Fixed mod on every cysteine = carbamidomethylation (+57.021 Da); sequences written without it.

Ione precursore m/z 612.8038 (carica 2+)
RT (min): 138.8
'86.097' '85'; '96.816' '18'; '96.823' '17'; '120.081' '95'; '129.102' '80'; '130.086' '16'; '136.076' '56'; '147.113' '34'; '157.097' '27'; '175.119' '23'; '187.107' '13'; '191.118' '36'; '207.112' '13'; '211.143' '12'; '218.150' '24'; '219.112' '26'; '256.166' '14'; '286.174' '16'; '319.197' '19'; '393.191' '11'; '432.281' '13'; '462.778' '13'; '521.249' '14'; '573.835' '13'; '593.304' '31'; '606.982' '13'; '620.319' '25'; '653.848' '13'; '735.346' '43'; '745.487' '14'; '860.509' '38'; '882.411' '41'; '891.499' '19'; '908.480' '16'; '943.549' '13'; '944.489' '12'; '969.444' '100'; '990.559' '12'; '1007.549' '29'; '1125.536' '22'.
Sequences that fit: {"VGVSFDVQSMR": "very strong"}
Modifications: none
Molecular formula: C52H85N15O17S
Precursor mass error: -3.1 ppm
Intensity explained: 45%
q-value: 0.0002
Observed mass: 1223.593 Da
Matched peaks: 175.119: y1, 393.191: y3, 521.249: y4, 620.319: y5, 735.346: y6, 882.411: y7, 969.444: y8, 1125.536: y10, 157.097: b2, 256.166: b3, 129.102: a2, 187.107: internal VS, 120.081: immonium F
Probable second peptide in the scan: FAM[Oxidation]DSLLLTAK/2 at m/z 613.33, with 147.113: y1, 218.150: y2, 219.112: b2, 319.197: y3, 432.281: y4, 745.487: y7, 860.509: y8, 1007.549: y9

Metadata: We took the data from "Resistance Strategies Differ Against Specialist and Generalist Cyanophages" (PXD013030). Recorded for this sample: organism: Synechococcus; treatment: uninfected. Protein digestion was performed with trypsin. Peptides were fragmented with HCD and the spectra were recorded on Q Exactive.